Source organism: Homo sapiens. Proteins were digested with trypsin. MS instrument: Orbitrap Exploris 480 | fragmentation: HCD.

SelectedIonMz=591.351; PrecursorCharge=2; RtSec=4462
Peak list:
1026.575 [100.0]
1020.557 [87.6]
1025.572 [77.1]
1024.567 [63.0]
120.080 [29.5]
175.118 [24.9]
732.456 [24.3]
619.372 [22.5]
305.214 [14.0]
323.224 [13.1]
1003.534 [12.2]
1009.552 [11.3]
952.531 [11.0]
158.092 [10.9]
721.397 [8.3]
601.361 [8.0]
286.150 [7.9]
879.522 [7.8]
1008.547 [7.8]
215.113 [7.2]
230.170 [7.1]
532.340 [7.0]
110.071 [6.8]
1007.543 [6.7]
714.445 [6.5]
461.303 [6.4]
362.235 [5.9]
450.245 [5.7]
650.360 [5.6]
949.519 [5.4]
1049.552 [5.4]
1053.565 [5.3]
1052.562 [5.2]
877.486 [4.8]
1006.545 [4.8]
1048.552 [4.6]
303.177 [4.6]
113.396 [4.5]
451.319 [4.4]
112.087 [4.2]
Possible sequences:
#1 [+304.2071]-GVASLFAGR (99%)
Chemical formula: C47[13C]7H89N13[15N]2O14; Cleavages seen: 7 of 8; From protein: Cartilage acidic protein 1 (CRTAC1, Q9NQ79); Organism: Homo sapiens; Order taken from the database: A7-G8
Fragment assignments: imm F 120.080; y1+ 175.118; b5+ 732.456; b4+ 619.372; tag ion 305.214; y1-NH3+ 158.092; y7+ 721.397; b4-H2O+ 601.361; y3-NH3+ 286.150; b6+ 879.522; y2-NH3+ 215.113; b3+ 532.340; b5-H2O+ 714.445; b2+ 461.303; b1+ 362.235; y4+ 450.245; y6+ 650.360; y3+ 303.177; imm R-NH3 112.087